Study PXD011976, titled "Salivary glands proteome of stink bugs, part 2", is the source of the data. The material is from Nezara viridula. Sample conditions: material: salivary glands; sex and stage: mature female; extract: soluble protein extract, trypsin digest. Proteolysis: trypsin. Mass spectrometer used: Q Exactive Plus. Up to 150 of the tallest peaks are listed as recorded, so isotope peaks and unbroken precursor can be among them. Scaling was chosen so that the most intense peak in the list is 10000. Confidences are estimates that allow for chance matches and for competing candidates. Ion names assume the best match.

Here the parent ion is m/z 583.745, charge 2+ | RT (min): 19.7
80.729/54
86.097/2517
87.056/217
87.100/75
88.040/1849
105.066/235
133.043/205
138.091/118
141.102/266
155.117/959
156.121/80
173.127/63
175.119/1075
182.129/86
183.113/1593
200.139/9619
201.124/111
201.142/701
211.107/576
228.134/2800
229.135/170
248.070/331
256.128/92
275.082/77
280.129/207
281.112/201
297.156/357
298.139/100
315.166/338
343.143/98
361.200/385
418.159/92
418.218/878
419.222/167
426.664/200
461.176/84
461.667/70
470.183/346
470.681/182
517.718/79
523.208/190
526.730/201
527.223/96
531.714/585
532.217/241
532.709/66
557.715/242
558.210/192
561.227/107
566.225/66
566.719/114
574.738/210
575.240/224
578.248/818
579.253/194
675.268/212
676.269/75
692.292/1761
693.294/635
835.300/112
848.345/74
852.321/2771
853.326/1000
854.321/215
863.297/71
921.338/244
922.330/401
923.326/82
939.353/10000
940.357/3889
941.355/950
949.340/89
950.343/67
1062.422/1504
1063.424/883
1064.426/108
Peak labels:
  175.119 y1 +R
  361.200 y2 +W
  418.218 y3 +G
  578.248 y4 +C[Carbamidomethyl]
  692.292 y5 +N
  852.321 y6 +C[Carbamidomethyl]
  426.664 y6++
  939.353 y7 +S
  470.183 y7++
  228.134 b2 +NL
  315.166 b3 +S
  561.227 y4-NH3
  281.112 y4-NH3++
  675.268 y5-NH3
  835.300 y6-NH3
  921.338 y7-H2O
  922.330 y7-NH3
  461.176 y7-H2O++
  461.667 y7-NH3++
  517.718 y8-H2O++
  211.107 b2-NH3
  297.156 b3-H2O
  298.139 b3-NH3
  87.056 a1
  200.139 a2
  574.738 p-H2O++
  173.127 internal LS-CO
  183.113 internal LS-H2O
  201.124 internal LS
  248.070 internal SC[Carbamidomethyl]
  275.082 internal C[Carbamidomethyl]N
  86.097 immonium L/I
  133.043 immonium C(cam)
  87.100 immonium L/I M+1
  201.142 a2 M+1
  229.135 b2 M+1
  419.222 y3 M+1
  470.681 y7++ M+1
  575.240 p-H2O++ M+1
  579.253 y4 M+1
  676.269 y5-NH3 M+1
  693.294 y5 M+1
  853.326 y6 M+1
  923.326 y7-NH3 M+1
  940.357 y7 M+1
  941.355 y7 M+2
Match: NLSC[Carbamidomethyl]NC[Carbamidomethyl]GWR (0.99)
PTMs: carbamidomethylation on C4 and carbamidomethylation on C6
Elemental formula: C46H71N17O15S2
Matched intensity: 84%
Termini: one end was not made by the enzyme
Order not shown by the fragments: N1-L2